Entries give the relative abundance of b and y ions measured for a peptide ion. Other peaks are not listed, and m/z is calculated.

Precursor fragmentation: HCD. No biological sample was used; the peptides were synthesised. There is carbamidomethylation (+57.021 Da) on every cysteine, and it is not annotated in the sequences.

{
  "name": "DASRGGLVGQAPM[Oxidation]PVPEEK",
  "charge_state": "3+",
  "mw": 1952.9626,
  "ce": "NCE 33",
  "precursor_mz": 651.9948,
  "data": [[147.1128, 7, "y1"], [187.0713, 2, "b2"], [251.6290, 1, "y4²⁺"], [274.1034, 1, "b3"], [276.1554, 19, "y2"], [329.1694, 2, "b7²⁺"], [349.6896, 3, "y6²⁺"], [378.7036, 9, "b8²⁺"], [405.1980, 2, "y3"], [407.2143, 6, "b9²⁺"], [430.2045, 3, "b4"], [471.2436, 7, "b10²⁺"], [471.7337, 74, "y8²⁺"], [502.2508, 100, "y4"], [506.7621, 13, "b11²⁺"], [507.2522, 11, "y9²⁺"], [544.2474, 4, "b6"], [601.3192, 3, "y5"], [657.3315, 40, "b7"], [698.3719, 85, "y6"], [756.3999, 49, "b8"], [813.4213, 25, "b9"], [845.4073, 8, "y7"], [941.4799, 36, "b10"], [942.4601, 64, "y8"], [1012.5170, 60, "b11"], [1013.4972, 29, "y9"], [1198.5773, 1, "y11"], [1256.6052, 3, "b13"]]
}

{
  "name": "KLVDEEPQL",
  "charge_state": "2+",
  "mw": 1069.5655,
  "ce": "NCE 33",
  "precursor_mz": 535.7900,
  "data": [[132.1019, 24, "y1"], [242.1863, 4, "b2"], [260.1605, 7, "y2"], [293.1658, 1, "b5²⁺"], [341.2547, 17, "b3"], [357.2133, 30, "y3"], [357.6871, 1, "b6²⁺"], [406.2134, 1, "b7²⁺"], [456.2816, 13, "b4"], [486.2558, 2, "y4"], [585.3243, 17, "b5"], [615.2985, 3, "y5"], [714.3668, 100, "b6"], [811.4196, 11, "b7"], [939.4782, 16, "b8"]]
}

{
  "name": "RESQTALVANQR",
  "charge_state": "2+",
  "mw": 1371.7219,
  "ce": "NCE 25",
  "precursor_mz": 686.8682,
  "data": [[175.1190, 100, "y1"], [286.1510, 55, "b2"], [488.2576, 32, "y4"], [599.8124, 33, "b11²⁺"], [673.3264, 31, "b6"], [885.4789, 84, "b8"], [1070.5588, 35, "b10"], [1087.5854, 50, "y10"], [1198.6174, 63, "b11"], [1216.6281, 70, "y11"]]
}

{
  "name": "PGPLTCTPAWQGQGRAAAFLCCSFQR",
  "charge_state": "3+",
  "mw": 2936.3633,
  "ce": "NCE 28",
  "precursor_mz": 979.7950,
  "data": [[155.0815, 20, "b2"], [175.1190, 10, "y1"], [252.1343, 11, "b3"], [303.1775, 3, "y2"], [365.2183, 13, "b4"], [466.2660, 7, "b5"], [626.2966, 5, "b6"], [697.3086, 4, "y5"], [727.3444, 7, "b7"], [772.3665, 4, "y13²⁺"], [804.3910, 3, "b15²⁺"], [836.3958, 4, "y14²⁺"], [857.3393, 4, "y6"], [864.9065, 11, "y15²⁺"], [875.4281, 4, "b17²⁺"], [1021.9755, 8, "y17²⁺"], [1057.4940, 5, "y18²⁺"], [1106.0204, 100, "y19²⁺"], [1156.5442, 40, "y20²⁺"], [1236.5596, 57, "y21²⁺"], [1287.0834, 66, "y22²⁺"], [1330.6031, 5, "y11"], [1343.6254, 15, "y23²⁺"], [1392.1517, 7, "y24²⁺"], [1420.6625, 12, "y25²⁺"]]
}

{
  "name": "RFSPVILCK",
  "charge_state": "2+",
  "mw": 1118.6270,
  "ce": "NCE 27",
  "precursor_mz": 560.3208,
  "data": [[147.1128, 25, "y1"], [307.1435, 74, "y2"], [350.7107, 9, "b6²⁺"], [391.2088, 4, "b3"], [407.2527, 13, "b7²⁺"], [420.2275, 35, "y3"], [487.2680, 2, "b8²⁺"], [533.3116, 12, "y4"], [587.3300, 30, "b5"], [700.4141, 78, "b6"], [729.4327, 2, "y6"], [813.4981, 100, "b7"], [816.4648, 3, "y7"], [963.5332, 4, "y8"], [973.5288, 36, "b8"]]
}